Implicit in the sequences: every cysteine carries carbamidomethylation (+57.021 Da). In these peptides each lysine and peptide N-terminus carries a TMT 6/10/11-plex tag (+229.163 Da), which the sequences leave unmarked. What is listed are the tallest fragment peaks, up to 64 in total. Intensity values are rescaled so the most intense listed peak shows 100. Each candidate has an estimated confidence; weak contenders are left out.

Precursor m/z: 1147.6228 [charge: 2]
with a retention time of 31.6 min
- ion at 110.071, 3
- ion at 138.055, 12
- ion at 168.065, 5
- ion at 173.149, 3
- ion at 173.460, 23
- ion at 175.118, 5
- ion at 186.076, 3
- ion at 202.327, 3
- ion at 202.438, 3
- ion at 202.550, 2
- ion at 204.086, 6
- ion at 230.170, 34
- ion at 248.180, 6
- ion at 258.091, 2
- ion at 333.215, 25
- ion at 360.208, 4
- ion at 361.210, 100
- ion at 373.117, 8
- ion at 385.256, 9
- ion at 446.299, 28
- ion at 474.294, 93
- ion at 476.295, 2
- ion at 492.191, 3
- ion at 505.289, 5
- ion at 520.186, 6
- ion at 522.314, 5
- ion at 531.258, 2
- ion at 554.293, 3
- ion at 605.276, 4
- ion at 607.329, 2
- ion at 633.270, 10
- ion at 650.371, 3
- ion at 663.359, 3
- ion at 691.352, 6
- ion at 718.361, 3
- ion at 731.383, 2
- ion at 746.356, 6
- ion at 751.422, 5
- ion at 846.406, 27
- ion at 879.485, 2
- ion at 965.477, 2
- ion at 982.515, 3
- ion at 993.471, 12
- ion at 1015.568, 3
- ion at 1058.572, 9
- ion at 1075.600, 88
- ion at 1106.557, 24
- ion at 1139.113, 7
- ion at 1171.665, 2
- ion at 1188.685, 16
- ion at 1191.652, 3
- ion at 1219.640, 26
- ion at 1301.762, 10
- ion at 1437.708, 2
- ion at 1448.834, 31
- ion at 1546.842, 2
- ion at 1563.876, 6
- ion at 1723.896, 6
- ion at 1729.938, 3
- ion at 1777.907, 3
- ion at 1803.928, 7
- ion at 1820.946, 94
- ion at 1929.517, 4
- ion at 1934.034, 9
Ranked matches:
#1 MIPCDFLIPVQTQHPIR, 99%
Modified residues: only the fixed ones; Elemental formula: C101[13C]4H169N26[15N]O26S2; Monoisotopic mass: 2293.2278 Da; Bonds covered: 14 of 16; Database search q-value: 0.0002; Stretches of unproven order: P9-V10, P15-I16
What each peak is: 361.210 b1, 1820.946 y15, 474.294 b2, 1075.600 y9, 230.170 whole tag, 1448.834 y12, 446.299 a2, 846.406 b5, 1219.640 b8, 333.215 a1, 1106.557 b7, 1188.685 y10, 993.471 b6, 633.270 internal PCDFL, 1301.762 y11, 385.256 y3, 1058.572 y9-NH3, 1934.034 y16, 373.117 internal PCD, 1803.928 y15-NH3, 1139.113 precursor-NH3^2, 520.186 internal PCDF, 1563.876 y13, 691.352 internal PVQTQH, 746.356 internal PCDFLI, 1723.896 y14, 505.289 y4-NH3, 751.422 y6, 522.314 y4, 175.118 y1, 1191.652 a8, 554.293 internal PVQTQ, 110.071 H immonium, 650.371 y5, 879.485 y7, 965.477 a6, 731.383 b4, 1171.665 y10-NH3, 1546.842 y13-NH3, 258.091 internal PC

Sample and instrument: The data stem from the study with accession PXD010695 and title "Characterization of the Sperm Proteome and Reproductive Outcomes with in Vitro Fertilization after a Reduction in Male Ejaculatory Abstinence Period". Material from Homo sapiens was analysed. Experimental condition: material: sperm from semen; clinical group: normal. Digested with trypsin. Instrument: Orbitrap Fusion, HCD.